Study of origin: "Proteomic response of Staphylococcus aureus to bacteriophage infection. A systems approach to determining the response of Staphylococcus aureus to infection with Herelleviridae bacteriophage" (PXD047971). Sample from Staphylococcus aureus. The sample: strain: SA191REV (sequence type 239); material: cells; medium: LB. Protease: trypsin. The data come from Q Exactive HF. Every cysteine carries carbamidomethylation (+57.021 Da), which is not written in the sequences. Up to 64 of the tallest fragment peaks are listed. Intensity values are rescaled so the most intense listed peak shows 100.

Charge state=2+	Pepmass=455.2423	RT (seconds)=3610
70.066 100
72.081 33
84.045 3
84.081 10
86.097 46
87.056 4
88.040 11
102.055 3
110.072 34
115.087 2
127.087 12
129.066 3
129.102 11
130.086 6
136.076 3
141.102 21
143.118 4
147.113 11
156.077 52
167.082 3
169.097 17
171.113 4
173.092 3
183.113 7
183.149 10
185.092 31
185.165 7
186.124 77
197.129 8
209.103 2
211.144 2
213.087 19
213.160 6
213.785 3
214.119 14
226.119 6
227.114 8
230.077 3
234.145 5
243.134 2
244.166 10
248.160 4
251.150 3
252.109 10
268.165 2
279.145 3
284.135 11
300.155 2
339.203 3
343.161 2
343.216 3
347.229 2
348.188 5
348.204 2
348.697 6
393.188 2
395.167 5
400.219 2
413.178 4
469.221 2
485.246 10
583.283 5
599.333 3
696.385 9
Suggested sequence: NVLGLEGAH
How sure: 0.99
Alternatives: none
Modifications: none
Chemical formula: C39H64N12O13
Matched intensity: 46%
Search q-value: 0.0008
From protein: CTP synthase (pyrG, P65923)
Observed mass: 908.470 Da
Stretches of unproven order: N1-V2, G4-L5
Fragment matches: {"186.124": "a2", "156.077": "y1", "86.097": "immonium L/I", "110.072": "immonium H", "72.081": "immonium V", "214.119": "b2", "284.135": "y3", "227.114": "y2", "185.165": "VL-CO internal", "213.160": "VL internal", "583.283": "y6", "395.167": "y4-H2O", "413.178": "y4", "87.056": "a1", "143.118": "LG-CO internal", "171.113": "LG internal", "84.045": "immonium E-H2O", "102.055": "immonium E", "129.066": "GA internal", "209.103": "y2-H2O", "243.134": "LE internal", "300.155": "GLE internal"}